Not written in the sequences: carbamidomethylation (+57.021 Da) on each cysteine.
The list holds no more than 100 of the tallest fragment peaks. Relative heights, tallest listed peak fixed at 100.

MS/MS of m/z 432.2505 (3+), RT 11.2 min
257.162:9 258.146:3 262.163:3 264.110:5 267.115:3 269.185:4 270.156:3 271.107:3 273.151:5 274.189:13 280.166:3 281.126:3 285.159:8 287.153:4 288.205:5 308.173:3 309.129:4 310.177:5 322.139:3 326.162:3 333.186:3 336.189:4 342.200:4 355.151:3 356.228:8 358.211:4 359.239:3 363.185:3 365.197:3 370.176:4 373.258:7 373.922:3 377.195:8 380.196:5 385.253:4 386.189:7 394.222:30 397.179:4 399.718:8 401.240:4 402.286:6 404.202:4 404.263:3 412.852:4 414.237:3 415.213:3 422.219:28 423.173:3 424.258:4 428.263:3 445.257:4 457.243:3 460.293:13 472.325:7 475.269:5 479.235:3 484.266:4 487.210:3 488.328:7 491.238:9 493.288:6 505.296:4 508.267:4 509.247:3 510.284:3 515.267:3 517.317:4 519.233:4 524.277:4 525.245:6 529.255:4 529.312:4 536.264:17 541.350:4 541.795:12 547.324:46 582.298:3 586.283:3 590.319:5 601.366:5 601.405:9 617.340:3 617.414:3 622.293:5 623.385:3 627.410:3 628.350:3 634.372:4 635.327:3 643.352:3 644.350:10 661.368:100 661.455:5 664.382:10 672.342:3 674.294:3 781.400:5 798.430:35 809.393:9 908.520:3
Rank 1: LVGGGLHNSSVVR
Probability correct: 99%
Close rivals: none
Modifications: none | Elemental formula: C55H95N19O17 | Calculated mass: 1293.7153 Da | Error: +11.1 ppm | Matched intensity: 46% | Bond coverage: 7 of 12 | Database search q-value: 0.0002 | Measured neutral mass: 1293.730 Da
Ion assignments:
257.162 y(2)-NH3
274.189 y(2)
285.159 internal GGGL
308.173 internal GLH
356.228 y(3)-NH3
365.197 internal LHN
373.258 y(3)
399.718 y(7) 2+
422.219 internal GLHN
460.293 y(4)
529.312 y(5)-H2O
541.795 y(11) 2+
547.324 y(5)
634.372 b(7)
643.352 y(6)-H2O
644.350 y(6)-NH3
661.368 y(6)
781.400 y(7)-NH3
798.430 y(7)

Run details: Taxon: Hordeum vulgare. Experimental condition: strain: Morex. Proteins were digested with trypsin. The instrument was maXis.